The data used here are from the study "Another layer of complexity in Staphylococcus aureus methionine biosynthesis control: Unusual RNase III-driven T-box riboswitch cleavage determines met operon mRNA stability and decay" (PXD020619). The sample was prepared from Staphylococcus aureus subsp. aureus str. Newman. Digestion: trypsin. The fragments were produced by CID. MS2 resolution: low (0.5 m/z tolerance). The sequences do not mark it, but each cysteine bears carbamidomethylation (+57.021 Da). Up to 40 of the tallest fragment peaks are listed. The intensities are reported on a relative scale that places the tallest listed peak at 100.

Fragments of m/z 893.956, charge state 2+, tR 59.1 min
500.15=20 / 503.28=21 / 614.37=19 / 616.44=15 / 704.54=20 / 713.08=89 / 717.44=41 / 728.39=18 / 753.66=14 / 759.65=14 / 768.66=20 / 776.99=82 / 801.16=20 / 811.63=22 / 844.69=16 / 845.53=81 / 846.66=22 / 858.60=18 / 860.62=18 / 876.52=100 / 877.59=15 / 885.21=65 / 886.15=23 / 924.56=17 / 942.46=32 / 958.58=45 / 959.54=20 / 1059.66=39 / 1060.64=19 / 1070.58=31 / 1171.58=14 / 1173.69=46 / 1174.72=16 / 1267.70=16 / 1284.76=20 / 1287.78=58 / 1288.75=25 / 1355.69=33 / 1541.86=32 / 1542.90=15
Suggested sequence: AYGAHNNTLGATLAGEVK
Estimated confidence: 99%
Modified residues: none | Cleavages seen: 13 of 17 | Protein: Oligopeptidase F (NWMN_0870, A0A0H3KBV6) | Protein's organism: Staphylococcus aureus
Explained peaks: {"b5": 500.15, "y5": 503.28, "b6": 614.37, "y6": 616.44, "y14 2+": 713.08, "y7": 717.44, "b7": 728.39, "y16 2+": 776.99, "y9": 845.53, "y9 isotope": 846.66, "y17 2+": 858.60, "prec-H2O 2+": 885.21, "b9-H2O": 924.56, "b9": 942.46, "y10": 958.58, "y10 isotope": 959.54, "y11": 1059.66, "y11 isotope": 1060.64, "b11": 1070.58, "b12": 1171.58, "y12": 1173.69, "y12 isotope": 1174.72, "b13-NH3": 1267.70, "b13": 1284.76, "y13": 1287.78, "y13 isotope": 1288.75, "b14": 1355.69, "b16": 1541.86, "b16 isotope": 1542.90}